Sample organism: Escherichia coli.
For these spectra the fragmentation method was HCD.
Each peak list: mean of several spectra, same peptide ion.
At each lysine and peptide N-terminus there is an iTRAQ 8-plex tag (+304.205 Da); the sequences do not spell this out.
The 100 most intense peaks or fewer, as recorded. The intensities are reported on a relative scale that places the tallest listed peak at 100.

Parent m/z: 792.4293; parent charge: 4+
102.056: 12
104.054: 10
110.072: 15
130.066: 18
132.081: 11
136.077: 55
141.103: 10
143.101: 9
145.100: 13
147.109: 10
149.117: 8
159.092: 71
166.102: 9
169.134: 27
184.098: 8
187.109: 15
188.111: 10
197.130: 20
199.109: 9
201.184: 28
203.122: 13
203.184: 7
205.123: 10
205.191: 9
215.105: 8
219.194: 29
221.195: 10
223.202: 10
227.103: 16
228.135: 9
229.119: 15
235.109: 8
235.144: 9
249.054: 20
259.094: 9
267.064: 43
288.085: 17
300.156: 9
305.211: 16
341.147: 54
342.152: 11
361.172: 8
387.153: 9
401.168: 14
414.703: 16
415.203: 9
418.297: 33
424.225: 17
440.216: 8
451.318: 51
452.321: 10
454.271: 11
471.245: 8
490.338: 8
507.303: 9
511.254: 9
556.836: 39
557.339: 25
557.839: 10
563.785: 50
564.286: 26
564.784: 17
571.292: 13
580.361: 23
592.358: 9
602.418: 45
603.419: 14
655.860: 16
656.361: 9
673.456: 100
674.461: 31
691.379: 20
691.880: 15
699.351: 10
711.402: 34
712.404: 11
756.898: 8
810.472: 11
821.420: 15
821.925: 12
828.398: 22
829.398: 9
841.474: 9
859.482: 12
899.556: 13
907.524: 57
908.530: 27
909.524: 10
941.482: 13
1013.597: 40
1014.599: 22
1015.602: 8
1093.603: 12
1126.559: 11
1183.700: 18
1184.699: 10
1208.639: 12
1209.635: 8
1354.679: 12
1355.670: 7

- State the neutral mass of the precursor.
  The value is 3165.688 Da, the product of (m/z − 1.00728) and 4.

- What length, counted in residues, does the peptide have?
  It has 23 residues.

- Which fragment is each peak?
  102.056 Imm-E; 104.054 Imm-M; 136.077 Imm-Y; 159.092 Imm-W; 288.085 internal GDD; 305.211 tag ion; 341.147 internal PEN; 342.152 internal PEN isotope; 387.153 internal VGDD; 401.168 internal GDDL; 415.203 internal IDW; 418.297 b1; 440.216 internal PENV; 451.318 y1; 452.321 y1 isotope; 511.254 internal PENVA; 580.361 y2; 602.418 b3; 603.419 b3 isotope; 673.456 b4; 674.461 b4 isotope; 711.402 y3; 712.404 y3 isotope; 810.472 y4; 899.556 b6; 907.524 y5; 908.530 y5 isotope; 909.524 y5 2nd isotope; 1013.597 b7; 1014.599 b7 isotope; 1015.602 b7 2nd isotope; 1093.603 y6; 1183.700 b9; 1184.699 b9 isotope; 1208.639 y7; 1209.635 y7 isotope

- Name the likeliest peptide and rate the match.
  * LAIAPENVAYVGDDLIDWPVMEK (very strong, 99%)

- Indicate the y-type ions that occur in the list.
  y1, y2, y3, y4, y5, y6 and y7.

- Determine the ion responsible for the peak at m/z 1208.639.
  For m/z 1208.639, the assignment is y7: the last 7 residues (DWPVMEK), charge 1+.

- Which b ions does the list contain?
  b1, b3, b4, b6, b7 and b9.

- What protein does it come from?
  3-deoxy-D-manno-octulosonate 8-phosphate phosphatase KdsC (kdsC, P0ABZ4), residues 113 to 135.